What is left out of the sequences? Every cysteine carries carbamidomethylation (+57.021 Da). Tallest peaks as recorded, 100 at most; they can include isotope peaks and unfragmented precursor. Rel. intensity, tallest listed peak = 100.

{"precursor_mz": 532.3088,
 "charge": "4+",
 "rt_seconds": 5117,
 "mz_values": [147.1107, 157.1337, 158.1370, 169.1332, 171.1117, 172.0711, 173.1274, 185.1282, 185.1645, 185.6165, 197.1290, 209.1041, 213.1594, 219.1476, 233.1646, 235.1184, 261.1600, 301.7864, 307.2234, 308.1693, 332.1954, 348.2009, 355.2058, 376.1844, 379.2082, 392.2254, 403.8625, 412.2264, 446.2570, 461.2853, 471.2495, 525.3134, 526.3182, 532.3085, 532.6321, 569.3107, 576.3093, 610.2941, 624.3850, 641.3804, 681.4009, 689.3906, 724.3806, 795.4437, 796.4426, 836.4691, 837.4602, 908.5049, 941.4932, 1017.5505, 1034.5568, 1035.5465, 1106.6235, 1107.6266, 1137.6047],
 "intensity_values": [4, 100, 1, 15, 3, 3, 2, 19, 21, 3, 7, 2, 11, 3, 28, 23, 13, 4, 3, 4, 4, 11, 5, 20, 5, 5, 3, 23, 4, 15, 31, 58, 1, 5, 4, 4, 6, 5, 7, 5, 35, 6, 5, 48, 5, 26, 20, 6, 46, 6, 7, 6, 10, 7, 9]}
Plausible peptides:
1. AIFLDPHLLPTLNGVLGHAK, 0.99
Modifications: none
Elemental formula: C100H160N26O25
Calculated monoisotopic mass: 2125.2048 Da
Precursor mass error: +0.6 ppm
Share of listed intensity explained: 67%
Cleavages seen: 10 of 19
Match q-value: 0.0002
From protein: AMP-dependent synthetase/ligase domain-containing protein (SMACR_01764, A0A8S9A0U6)
Species: Sordaria macrospora
Ion assignments: y1 147.11, a2 157.13, a2 iso1 158.14, int. LG 171.11, int. NG 172.07, b2 185.13, int. VL-CO 185.16, int. HA 209.10, int. VL 213.16, int. IF-CO 233.16, int. PH 235.12, int. IF 261.16, int. LGH 308.17, b3 332.20, int. PHL 348.20, y3 355.21, int. FLD 376.18, int. LGHA 379.21, y4 412.23, y9-NH3^2 446.26, int. PHLL 461.29, y5 525.31, y5 iso1 526.32, precursor^4 532.31, y6 624.39, y7 681.40, y8 795.44, y8 iso1 796.44, y11 1106.62, y11 iso1 1107.63

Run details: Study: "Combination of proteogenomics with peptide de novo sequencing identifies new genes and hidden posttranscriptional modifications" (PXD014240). Organism of origin: Sordaria macrospora. Sample details: strain: R19027 (wild type); genotype: wild type; genome: PRJNA391581; material: mycelium; time: 7 days; medium: BMM liquid medium; method: trypsin digestion, pH 8. Proteins were cut into peptides with trypsin.